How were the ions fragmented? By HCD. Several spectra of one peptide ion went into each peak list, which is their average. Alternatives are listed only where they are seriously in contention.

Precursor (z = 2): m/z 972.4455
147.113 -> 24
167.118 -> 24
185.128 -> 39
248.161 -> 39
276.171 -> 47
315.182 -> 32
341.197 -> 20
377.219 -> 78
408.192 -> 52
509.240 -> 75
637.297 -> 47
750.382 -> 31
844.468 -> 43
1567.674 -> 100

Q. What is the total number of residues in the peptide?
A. Its length is 16 residues.

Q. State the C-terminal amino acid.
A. That is lysine (K).

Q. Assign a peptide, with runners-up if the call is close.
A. KFTPTC(cam)DTNEIQTC(cam)TK
Match confidence: confident

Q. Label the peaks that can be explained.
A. 147.113 [y1] | 248.161 [y2] | 276.171 [b2] | 377.219 [b3] | 408.192 [y3] | 509.240 [y4] | 637.297 [y5] | 750.382 [y6] | 1567.674 [y13]